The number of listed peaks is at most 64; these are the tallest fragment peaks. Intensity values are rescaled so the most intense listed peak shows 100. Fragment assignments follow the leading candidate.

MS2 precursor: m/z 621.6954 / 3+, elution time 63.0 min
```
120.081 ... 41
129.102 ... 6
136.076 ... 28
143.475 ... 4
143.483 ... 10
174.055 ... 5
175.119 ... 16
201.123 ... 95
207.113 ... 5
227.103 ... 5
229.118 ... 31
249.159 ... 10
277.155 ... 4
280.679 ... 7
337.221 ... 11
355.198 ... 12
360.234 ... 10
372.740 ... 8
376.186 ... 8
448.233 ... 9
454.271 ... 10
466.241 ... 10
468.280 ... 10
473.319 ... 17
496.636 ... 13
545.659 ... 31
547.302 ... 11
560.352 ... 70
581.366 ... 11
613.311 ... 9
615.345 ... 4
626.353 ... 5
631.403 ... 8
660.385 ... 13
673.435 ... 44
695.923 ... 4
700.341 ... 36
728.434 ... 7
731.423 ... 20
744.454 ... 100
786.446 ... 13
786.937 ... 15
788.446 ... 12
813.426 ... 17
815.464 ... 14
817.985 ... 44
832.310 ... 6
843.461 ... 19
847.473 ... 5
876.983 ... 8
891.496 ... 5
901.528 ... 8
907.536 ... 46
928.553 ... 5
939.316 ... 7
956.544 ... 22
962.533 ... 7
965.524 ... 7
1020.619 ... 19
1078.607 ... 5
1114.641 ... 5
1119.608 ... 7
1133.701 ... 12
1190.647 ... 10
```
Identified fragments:
120.081	immonium F
136.076	immonium Y
175.119	y1
201.123	a2
227.103	internal PE
229.118	b2
249.159	internal IY-CO
277.155	internal IY
280.679	y4++
337.221	y5++
355.198	internal PEK
360.234	y2
372.740	y6++
376.186	b3
454.271	y7++
468.280	internal PEKL
473.319	y3
496.636	y12+++
545.659	y13+++
560.352	y4
581.366	internal PEKLI
631.403	y10++
673.435	y5
695.923	y11++
744.454	y12++
815.464	a7
817.985	y13++
843.461	b7
907.536	y7
928.553	a8
956.544	b8
1020.619	y8
1119.608	b9
1133.701	y9
1190.647	b10
Top hit: DIFPEKLIYALSIK[Carbamidomethyl]R (90%)
Mods: carbamidomethylation on K14; Formula: C88H143N21O23; Calculated monoisotopic mass: 1862.0666 Da; Precursor mass error: -1.2 ppm; Protein: Condensin complex subunit dpy-26 (dpy-26, G5EGE9); Location: 215-229; Precursor neutral mass: 1862.064 Da; Residues whose order the peaks leave open: D1-I2

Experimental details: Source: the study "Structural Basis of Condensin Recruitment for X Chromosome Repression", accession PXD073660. The sample material stems from Caenorhabditis elegans. Conditions of this sample: treatment: BS3 cross-linking; dose: 0.5 mM BS3; extract: in-gel trypsin digest of cross-linked bands. Digestion of the proteins employed trypsin. The instrument was Orbitrap Ascend.